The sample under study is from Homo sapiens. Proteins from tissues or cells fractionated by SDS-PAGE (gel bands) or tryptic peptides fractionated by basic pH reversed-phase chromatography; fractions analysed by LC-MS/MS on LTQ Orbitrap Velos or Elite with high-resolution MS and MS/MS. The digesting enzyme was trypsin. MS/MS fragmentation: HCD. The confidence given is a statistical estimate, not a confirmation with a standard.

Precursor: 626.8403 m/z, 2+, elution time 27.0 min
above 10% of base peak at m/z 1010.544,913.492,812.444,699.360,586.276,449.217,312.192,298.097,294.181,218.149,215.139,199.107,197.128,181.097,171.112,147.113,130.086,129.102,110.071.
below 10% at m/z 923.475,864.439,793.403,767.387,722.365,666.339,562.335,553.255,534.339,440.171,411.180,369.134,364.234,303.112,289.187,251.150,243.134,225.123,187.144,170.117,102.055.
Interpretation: ELPTLLHC[+57.0215]AAK
Confidence in the match: 99%
Close rivals: n/a
Theoretical neutral mass: 1251.6645 Da; Protein match: B-cell scaffold protein with ankyrin repeats (BANK1, Q8NDB2); Residues: 342-352; Species: Homo sapiens; Order not shown by the fragments: E1-L2
Peak annotations: 147.113: y1 +K | 218.149: y2 +A | 289.187: y3 +A | 449.217: y4 +C[+57.0215] | 586.276: y5 +H | 699.360: y6 +L | 812.444: y7 +L | 913.492: y8 +T | 1010.544: y9 +P | 243.134: b2 +EL | 129.102: y1-H2O | 130.086: y1-NH3 | 225.123: b2-H2O | 102.055: a1 | 215.139: a2 | 312.192: a3 | 171.112: internal PT-CO | 181.097: internal PT-H2O | 199.107: internal PT | 251.150: internal LH | 298.097: internal HC[+57.0215] | 303.112: internal C[+57.0215]AA | 364.234: internal LLH | 369.134: internal HC[+57.0215]A | 411.180: internal LHC[+57.0215] | 440.171: internal HC[+57.0215]AA | 562.335: internal PTLLH | 722.365: internal PTLLHC[+57.0215] | 110.071: H immonium